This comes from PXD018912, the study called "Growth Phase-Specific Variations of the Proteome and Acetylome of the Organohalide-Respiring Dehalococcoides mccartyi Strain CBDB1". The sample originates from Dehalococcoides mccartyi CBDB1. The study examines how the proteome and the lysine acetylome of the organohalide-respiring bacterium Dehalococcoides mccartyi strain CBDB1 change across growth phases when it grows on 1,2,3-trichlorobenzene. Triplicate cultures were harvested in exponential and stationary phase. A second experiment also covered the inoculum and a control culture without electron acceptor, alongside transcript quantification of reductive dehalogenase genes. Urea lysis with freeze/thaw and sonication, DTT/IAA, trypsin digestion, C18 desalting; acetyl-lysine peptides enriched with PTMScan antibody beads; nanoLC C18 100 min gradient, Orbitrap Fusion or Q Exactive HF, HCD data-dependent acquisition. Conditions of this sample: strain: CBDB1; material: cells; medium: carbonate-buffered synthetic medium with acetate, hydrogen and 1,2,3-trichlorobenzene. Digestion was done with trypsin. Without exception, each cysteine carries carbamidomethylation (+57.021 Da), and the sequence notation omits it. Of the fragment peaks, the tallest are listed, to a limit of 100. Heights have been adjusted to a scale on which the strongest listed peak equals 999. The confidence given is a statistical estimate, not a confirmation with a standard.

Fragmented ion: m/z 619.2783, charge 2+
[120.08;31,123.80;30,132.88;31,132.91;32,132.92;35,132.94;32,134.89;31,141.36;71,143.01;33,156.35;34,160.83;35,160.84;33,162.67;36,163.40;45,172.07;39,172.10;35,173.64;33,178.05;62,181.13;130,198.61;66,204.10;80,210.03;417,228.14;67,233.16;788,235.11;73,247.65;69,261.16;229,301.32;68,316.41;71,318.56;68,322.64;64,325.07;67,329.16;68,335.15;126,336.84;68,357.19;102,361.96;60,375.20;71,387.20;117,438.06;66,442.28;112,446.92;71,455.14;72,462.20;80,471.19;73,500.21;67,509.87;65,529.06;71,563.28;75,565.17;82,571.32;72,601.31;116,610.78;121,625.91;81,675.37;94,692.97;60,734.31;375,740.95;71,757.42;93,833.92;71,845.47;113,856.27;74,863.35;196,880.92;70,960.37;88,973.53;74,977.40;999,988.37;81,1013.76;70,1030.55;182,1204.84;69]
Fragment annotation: 734.31 = y5, 863.35 = y6 +E, 977.40 = y7 +N, 261.16 = b2 +FL, 375.20 = b3 +N, 960.37 = y7-NH3, 357.19 = b3-H2O, 233.16 = a2, 120.08 = immonium F
Potential peptides:
* FLNEDPW(+31.99)ER, very low
Precursor neutral mass: 1236.542 Da